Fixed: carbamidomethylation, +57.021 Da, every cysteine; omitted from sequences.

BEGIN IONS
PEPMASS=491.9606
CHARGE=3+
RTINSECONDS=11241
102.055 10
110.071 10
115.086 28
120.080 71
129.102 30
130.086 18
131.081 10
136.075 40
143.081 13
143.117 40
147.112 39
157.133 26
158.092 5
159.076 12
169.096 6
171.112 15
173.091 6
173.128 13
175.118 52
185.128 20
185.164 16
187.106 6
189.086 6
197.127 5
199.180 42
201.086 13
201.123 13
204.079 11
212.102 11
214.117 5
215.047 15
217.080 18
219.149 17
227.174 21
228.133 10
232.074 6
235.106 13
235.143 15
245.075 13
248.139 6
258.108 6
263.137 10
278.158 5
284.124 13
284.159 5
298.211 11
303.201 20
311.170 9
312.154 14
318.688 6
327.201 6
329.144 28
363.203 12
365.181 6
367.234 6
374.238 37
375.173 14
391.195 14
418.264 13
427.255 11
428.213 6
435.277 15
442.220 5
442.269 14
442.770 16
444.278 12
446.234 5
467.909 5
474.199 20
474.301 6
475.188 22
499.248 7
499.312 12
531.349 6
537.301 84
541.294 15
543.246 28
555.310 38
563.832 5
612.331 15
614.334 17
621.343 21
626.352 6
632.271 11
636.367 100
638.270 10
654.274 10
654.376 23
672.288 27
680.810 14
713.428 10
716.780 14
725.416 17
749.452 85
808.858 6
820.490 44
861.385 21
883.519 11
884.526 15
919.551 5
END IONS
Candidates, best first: {"ILAEQVAIVYAGVK": 0.99}
PTMs: none
Share of listed intensity explained: 42%
Peptide ends: one end was not made by the enzyme
Order not shown by the fragments: G12-V13
Fragment assignments: 102.055 (immonium E), 129.102 (y1-H2O), 130.086 (y1-NH3), 136.075 (immonium Y), 147.112 (y1), 199.180 (a2), 227.174 (b2), 228.133 (int AGV), 298.211 (b3), 303.201 (y3), 318.688 (y6^2), 329.144 (int AEQ), 374.238 (y4), 391.195 (int VYAG), 427.255 (b4), 428.213 (int AEQV), 537.301 (y5), 555.310 (b5), 636.367 (y6), 654.376 (b6), 725.416 (b7), 749.452 (y7), 820.490 (y8), 919.551 (y9)

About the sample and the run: Experimental condition: organism: Synechococcus; treatment: cyanophage infection. Protease used: trypsin. Acquired on Q Exactive with HCD.